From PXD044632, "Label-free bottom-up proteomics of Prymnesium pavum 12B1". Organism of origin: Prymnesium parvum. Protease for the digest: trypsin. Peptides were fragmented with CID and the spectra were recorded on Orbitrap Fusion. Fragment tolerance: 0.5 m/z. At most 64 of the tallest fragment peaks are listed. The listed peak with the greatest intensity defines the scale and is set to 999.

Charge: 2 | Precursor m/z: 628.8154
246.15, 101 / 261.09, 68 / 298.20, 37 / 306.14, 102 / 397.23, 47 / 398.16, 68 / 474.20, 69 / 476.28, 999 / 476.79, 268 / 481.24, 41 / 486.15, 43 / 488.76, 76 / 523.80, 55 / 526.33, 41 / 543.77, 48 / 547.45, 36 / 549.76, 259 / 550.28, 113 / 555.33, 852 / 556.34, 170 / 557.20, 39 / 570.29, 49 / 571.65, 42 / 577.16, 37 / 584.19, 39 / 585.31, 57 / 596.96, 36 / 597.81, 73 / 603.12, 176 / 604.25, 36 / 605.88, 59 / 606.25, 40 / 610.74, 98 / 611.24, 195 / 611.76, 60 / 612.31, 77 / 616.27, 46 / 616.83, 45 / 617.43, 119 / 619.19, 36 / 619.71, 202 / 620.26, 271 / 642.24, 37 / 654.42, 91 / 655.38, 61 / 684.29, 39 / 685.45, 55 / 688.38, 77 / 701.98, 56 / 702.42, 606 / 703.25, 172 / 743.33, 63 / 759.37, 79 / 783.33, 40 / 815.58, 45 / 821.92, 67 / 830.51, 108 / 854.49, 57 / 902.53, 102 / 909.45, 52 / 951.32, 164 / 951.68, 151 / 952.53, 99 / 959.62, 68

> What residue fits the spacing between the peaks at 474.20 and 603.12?
They sit 128.92 apart, and that matches glutamate (E) (residue mass 129.04).

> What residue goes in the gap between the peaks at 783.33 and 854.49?
Observed difference: 71.16. Matching residue: alanine (A). Residue mass: 71.04.

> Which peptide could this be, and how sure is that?
SAFPAEVPPDAR (confidence 99%)

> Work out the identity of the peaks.
476.28  y9(2+)
555.33  y5
702.42  b7
549.76  y10(2+)
619.71  p-H2O(2+)
603.12  b6
703.25  b7 isotope
556.34  y5 isotope
951.32  y9
306.14  b3
246.15  y2
654.42  y6
474.20  b5
854.49  y8
783.33  y7
684.29  b7-H2O
604.25  b6 isotope